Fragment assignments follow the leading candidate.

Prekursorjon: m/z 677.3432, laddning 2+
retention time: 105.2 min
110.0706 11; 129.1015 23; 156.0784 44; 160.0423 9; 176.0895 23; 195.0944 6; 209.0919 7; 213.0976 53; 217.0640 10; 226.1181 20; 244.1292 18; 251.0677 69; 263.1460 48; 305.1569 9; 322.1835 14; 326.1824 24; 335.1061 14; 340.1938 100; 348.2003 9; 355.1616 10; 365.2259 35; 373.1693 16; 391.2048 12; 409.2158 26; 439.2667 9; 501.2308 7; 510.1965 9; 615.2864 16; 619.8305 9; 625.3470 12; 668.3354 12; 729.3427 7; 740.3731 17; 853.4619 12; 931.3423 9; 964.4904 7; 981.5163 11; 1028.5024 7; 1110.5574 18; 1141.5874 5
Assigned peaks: immonium H at 110.0706, y1 at 156.0784, y2 at 213.0976, b2-18 at 226.1181, b2 at 244.1292, y3 at 326.1824, b3-18 at 355.1616, b3 at 373.1693, y4 at 439.2667, b4 at 501.2308, y10^2 at 619.8305, y5 at 625.3470, p-18^2 at 668.3354, b6 at 729.3427, y6 at 740.3731, y7 at 853.4619, y8-17 at 964.4904, y8 at 981.5163, b8 at 1028.5024, y9 at 1110.5574, b9 at 1141.5874
Candidate peptides:
- DKEQIDWLLGH - 99%
Elemental formula: C61H92N16O19
Theoretical neutral mass: 1352.6725 Da
Precursor mass error: -0.5 ppm
Intensity explained: 42%
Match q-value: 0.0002
Protein: C-type lectin domain-containing protein (HPBE_LOCUS14505, A0A3P7ZD72)
Residues: 163-173
Organism: Heligmosomoides polygyrus
Neutral mass: 1352.672 Da
Cleavage: one end was not made by the enzyme
Order not fixed by the main ion series: none

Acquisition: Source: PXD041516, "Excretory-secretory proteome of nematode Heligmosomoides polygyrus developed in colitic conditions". Organism: Heligmosomoides polygyrus bakeri. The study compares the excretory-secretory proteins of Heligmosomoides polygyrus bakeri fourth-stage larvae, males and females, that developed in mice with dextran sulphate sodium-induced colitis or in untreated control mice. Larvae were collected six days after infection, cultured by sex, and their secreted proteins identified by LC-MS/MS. Sample conditions: material: excretory-secretory products; time: L4 stage (6 days post infection). The protease used was trypsin. Acquisition instrument: LTQ Orbitrap Elite.